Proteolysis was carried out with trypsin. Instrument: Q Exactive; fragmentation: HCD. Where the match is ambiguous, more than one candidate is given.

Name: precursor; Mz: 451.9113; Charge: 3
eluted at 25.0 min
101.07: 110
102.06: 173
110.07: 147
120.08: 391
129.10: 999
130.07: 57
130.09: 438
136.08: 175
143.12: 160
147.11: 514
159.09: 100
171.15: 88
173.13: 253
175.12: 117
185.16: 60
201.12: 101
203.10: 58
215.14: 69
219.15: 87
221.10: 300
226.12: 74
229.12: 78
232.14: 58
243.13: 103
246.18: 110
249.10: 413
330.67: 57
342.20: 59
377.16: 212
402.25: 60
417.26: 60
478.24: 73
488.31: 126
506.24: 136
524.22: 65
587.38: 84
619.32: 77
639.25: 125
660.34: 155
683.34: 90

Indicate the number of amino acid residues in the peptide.
The peptide has 11 residues.

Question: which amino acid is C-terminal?
K, lysine.

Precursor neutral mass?
1352.712 Da [(m/z − 1.00728) × 3].

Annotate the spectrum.
101.07 is Imm-Q; 102.06 is Imm-E; 110.07 is Imm-H; 120.08 is Imm-F; 129.10 is y1-H2O; 130.09 is y1-NH3; 147.11 is y1; 201.12 is int VE-CO; 215.14 is int EL-CO; 221.10 is a2; 229.12 is int VE; 243.13 is int EL; 246.18 is y2; 249.10 is b2; 342.20 is int VEL; 377.16 is b3; 488.31 is y4; 524.22 is b4; 587.38 is y5; 639.25 is b5

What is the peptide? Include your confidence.
(pyro)-QHQFDKVELVK (prob. 0.99)

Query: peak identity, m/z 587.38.
The ion at m/z 587.38 is y5, corresponding to the last 5 residues (VELVK), charge 1+.

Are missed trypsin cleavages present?
missed=1; after K6.

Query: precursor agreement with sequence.
Referenced to the computed m/z of 451.9102, the error is +2.4 ppm.